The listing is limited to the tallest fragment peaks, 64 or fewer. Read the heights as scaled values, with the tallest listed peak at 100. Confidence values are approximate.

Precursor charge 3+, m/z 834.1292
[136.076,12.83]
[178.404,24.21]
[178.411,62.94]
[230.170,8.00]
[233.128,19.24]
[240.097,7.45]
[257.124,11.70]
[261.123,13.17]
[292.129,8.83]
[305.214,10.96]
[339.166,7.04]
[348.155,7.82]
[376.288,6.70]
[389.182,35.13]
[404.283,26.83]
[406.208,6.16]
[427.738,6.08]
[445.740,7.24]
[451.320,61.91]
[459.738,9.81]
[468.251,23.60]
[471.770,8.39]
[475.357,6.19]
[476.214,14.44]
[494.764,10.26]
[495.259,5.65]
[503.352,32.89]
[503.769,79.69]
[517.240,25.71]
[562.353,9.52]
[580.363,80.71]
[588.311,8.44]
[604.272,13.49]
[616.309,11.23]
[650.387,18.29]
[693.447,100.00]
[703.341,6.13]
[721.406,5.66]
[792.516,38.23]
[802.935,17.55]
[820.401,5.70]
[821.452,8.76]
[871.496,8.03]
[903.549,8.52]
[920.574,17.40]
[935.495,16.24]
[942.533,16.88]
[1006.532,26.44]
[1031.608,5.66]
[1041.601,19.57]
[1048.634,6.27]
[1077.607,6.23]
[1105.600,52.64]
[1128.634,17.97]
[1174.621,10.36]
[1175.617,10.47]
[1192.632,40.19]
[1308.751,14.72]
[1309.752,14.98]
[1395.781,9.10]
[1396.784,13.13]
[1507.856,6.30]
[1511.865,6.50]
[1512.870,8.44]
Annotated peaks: Y immonium at 136.076; int. PY-CO at 233.128; int. QQ at 257.124; int. PY at 261.123; int. YQ at 292.129; tag ion at 305.214; int. SPY at 348.155; a1 at 376.288; int. PYQ at 389.182; b1 at 404.283; y1 at 451.320; a2 at 475.357; int. SPYQ at 476.214; b2 at 503.352; int. PYQQ at 517.240; y2-H2O at 562.353; y2 at 580.363; int. PYQQV at 616.309; b3 at 650.387; y3 at 693.447; y4 at 792.516; b5 at 821.452; b6-CH4SO at 871.496; y5-NH3 at 903.549; y5 at 920.574; b6 at 935.495; b7-CH4SO at 942.533; b7 at 1006.532; y6-NH3 at 1031.608; b8-CH4SO at 1041.601; y6 at 1048.634; a8 at 1077.607; b8 at 1105.600; b9-CH4SO at 1128.634; b9-H2O at 1174.621; b9-H2O M+1 at 1175.617; b9 at 1192.632; y8 at 1308.751; y8 M+1 at 1309.752; y9 at 1395.781; y9 M+1 at 1396.784
Sequence: [+304.2071]-VVM[+15.9949]GNNAVSPYQQVIEK[+304.2071] (prob. 0.99)
Modified residues: a TMTpro tag on the N-terminus, oxidation on M3 and a TMTpro tag on K17; Error: +0.2 ppm; Share of listed intensity explained: 72%; Bonds covered: 14 of 16; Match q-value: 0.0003; From protein: Eukaryotic translation initiation factor 3 subunit E (EIF3E, P60228); Protein's organism: Homo sapiens; Precursor neutral mass: 2499.366 Da; Cleavage: one end was not made by the enzyme; Stretches of unproven order: G4-N5, P10-Y11

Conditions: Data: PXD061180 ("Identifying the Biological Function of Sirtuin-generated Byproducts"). Species of origin: Homo sapiens. Conditions of this sample: strain: HCT116; material: cell lysate; extract: soluble fraction after 48-58 °C heat gradient; multiplexed treatments: water control, O-acetyl-ADP-ribose, ADP-ribose, nicotinamide, NAD, AMP (1 mM each). Digestion of the proteins employed trypsin. Fragment spectra were generated by HCD and measured on Orbitrap Fusion Lumos.